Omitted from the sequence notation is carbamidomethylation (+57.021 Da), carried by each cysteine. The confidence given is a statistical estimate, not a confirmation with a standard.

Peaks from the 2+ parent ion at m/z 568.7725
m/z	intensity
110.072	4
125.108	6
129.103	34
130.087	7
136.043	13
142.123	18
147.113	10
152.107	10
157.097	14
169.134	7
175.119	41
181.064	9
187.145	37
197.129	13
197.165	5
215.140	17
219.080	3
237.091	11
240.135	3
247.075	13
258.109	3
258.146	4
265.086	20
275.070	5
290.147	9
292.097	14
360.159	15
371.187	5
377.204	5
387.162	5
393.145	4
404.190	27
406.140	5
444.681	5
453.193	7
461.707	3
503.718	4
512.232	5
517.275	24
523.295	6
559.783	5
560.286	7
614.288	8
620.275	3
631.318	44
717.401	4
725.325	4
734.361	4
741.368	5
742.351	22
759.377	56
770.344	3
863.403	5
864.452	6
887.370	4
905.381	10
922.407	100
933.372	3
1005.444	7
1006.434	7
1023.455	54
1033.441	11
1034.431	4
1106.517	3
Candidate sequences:
- ITM[+31.9898]QNLNDR - 45%
- LTM[+31.9898]QNLNDR - 45%
The I/L forms fit the peaks equally well.
Peaks accounted for, assuming the first: 175.119 y1; 187.145 a2; 197.129 b2-18; 215.140 b2; 237.091 internal TM[+31.9898]-28; 247.075 internal TM[+31.9898]-18; 265.086 internal TM[+31.9898]; 290.147 y2; 292.097 internal M[+31.9898]Q; 360.159 b3-18; 371.187 y6-18^2; 387.162 y3-17; 393.145 internal TM[+31.9898]Q; 404.190 y3; 406.140 internal M[+31.9898]QN; 453.193 y7-17^2; 461.707 y7^2; 503.718 y8-17^2; 512.232 y8^2; 517.275 y4; 614.288 y5-17; 620.275 b5; 631.318 y5; 741.368 y6-18; 742.351 y6-17; 759.377 y6; 905.381 y7-17; 922.407 y7; 1005.444 y8-18; 1006.434 y8-17; 1023.455 y8

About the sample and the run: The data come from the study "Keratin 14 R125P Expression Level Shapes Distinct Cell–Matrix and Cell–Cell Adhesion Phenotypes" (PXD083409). The sample originates from Homo sapiens. Recorded for this sample: material: integrin adhesion complexes from keratinocytes; time: 72 h culture; extract: DTBP-crosslinked integrin adhesion complex isolation, in-gel trypsin digestion. Proteolytic enzyme: trypsin. Mass spectrometer used: Q Exactive HF.